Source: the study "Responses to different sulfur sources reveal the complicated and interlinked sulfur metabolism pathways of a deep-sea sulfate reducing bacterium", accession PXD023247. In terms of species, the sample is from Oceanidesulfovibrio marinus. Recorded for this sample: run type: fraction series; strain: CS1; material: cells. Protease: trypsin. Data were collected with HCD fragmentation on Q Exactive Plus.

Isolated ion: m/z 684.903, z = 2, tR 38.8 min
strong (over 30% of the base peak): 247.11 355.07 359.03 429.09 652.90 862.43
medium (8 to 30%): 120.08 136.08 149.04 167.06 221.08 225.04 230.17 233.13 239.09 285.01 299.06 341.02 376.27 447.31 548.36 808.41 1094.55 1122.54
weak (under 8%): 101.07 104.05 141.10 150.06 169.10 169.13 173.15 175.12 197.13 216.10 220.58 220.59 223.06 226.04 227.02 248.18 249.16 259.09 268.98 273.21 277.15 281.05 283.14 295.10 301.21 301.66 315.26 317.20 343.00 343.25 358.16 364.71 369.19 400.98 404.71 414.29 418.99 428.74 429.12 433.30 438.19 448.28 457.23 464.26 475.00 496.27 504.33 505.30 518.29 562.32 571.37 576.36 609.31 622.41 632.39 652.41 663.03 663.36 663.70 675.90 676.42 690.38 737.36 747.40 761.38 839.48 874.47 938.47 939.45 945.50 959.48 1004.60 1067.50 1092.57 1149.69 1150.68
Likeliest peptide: [+229.1629]-AM[+15.9949]GIEFVK[+229.1629]
Estimated confidence: 80%
Competing matches: none of these, probability 20%
Fragment matches:
M immonium: 104.05
F immonium: 120.08
tag ion: 230.17
a1: 273.21
b1: 301.21
y1: 376.27
y3: 622.41
prec-CH4SO 2+: 652.90
prec-H2O 2+: 675.90
b5: 747.40
y7-CH4SO: 1004.60